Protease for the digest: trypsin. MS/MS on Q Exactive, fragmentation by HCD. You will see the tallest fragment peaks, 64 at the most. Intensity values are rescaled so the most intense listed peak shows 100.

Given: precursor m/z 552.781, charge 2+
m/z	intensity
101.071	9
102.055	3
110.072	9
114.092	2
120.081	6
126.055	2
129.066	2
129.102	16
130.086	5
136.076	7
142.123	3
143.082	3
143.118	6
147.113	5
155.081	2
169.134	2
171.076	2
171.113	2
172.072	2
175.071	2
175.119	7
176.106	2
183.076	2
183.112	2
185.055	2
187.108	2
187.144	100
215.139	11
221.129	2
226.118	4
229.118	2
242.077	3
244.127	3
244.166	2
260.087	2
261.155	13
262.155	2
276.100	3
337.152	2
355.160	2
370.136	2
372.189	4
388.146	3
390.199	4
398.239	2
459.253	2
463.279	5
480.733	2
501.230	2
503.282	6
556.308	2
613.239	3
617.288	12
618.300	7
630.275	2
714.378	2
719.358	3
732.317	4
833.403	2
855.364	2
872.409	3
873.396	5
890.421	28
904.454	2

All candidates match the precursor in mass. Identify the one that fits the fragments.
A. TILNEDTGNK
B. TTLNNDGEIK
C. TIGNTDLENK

Choose C, TIGNTDLENK.

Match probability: 0.99
Peak labels: 102.055: imm(E) | 129.102: y1-H2O | 130.086: y1-NH3 | 143.118: int(IG-CO) | 147.113: y1 | 171.113: int(IG) | 172.072: int(GN) | 187.144: a2 | 215.139: b2 | 229.118: int(DL) | 244.127: y2-NH3 | 244.166: a3 | 261.155: y2 | 372.189: y3-H2O | 388.146: int(GNTD) | 390.199: y3 | 503.282: y4 | 719.358: y6 | 833.403: y7 | 872.409: y8-H2O | 873.396: y8-NH3 | 890.421: y8